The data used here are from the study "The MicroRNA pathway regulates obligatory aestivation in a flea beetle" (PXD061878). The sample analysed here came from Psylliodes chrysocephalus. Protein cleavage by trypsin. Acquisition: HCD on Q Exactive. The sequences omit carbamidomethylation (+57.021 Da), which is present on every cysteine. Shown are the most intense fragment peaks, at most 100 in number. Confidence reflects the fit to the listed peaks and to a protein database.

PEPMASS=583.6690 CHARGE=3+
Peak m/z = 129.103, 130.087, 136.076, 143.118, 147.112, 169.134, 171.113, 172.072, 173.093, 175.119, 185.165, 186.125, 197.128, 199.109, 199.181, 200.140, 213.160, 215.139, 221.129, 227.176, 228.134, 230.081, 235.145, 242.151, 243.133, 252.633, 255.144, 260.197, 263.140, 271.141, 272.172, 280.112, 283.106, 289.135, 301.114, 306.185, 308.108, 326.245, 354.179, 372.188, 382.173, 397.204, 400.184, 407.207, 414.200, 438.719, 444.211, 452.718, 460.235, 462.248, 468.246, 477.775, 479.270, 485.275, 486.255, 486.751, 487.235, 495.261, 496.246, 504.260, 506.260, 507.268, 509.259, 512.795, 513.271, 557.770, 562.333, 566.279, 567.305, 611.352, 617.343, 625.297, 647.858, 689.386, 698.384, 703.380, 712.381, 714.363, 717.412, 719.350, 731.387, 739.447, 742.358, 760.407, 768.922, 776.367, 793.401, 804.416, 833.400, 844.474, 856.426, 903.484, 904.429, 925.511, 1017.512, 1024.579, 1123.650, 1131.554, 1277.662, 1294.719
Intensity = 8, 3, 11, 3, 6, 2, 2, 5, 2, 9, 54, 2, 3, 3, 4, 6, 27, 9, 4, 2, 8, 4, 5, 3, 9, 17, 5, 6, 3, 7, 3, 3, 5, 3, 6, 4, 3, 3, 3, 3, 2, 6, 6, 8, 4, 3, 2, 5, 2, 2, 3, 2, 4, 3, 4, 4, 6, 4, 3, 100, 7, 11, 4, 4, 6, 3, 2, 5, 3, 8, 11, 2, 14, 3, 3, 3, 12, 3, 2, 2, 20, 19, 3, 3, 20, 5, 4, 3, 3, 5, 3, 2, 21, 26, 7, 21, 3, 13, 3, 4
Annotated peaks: y1 (147.112), y2 (260.197), y6 (739.447), y8 (925.511), y9 (1024.579), y9^2 (512.795), y10 (1123.650), y10^2 (562.333), y12 (1294.719), y12^2 (647.858), y13^2 (712.381), y14^2 (768.922), b2 (213.160), b3 (326.245), y1-H2O (129.103), y1-NH3 (130.087), y13-H2O^2 (703.380), y14-NH3^2 (760.407), a2 (185.165), internal GNV (271.141), internal EGN-H2O (283.106), internal EGN (301.114), internal EGNV (400.184), internal LEGN (414.200)
Best candidate: VILEGNVVGEPRPEIK (very strong)
Molecular formula: C78H133N21O24
Intensity explained: 36%
Protein: Ig-like domain-containing protein (PSYICH_LOCUS13317, A0A9P0D3B4)
Protein's organism: Psylliodes chrysocephalus
Order not fixed by the main ion series: V1-I2, G5-N6, G9-E10, P11-E14